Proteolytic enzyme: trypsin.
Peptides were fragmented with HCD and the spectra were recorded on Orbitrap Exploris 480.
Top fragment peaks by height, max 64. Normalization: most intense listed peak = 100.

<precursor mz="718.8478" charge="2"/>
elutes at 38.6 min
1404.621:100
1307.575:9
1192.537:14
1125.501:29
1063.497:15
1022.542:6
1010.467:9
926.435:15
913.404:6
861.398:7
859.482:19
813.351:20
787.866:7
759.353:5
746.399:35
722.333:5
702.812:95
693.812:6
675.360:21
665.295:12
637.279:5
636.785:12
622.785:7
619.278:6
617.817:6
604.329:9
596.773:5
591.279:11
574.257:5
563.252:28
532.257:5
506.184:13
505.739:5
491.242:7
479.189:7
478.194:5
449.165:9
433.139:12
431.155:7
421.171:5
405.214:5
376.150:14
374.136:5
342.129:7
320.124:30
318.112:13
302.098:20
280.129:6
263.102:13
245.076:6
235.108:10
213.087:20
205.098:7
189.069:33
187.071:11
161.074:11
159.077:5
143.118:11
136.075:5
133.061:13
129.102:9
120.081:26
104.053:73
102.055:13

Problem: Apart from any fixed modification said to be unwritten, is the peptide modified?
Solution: No, none.

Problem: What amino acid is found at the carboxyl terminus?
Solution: Arginine, R.

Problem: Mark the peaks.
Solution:
imm(M) 104.053
imm(Y) 136.075
y4 491.242
y5 604.329
y11^2 617.817
y6 675.360
y7 746.399
y8 859.482
y9 1022.542

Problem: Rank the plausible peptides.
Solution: SDPDYLAALMANR
ID confidence: very strong
Looks chimeric with: MGEDFGIPDEHIRFDDFGG [z=3] - y2 133.061, b2 189.069, y3 280.129, b3 318.112, b4 433.139, y7 813.351, y8 926.435, y9 1063.497, y10 1192.537, y11 1307.575, y12 1404.621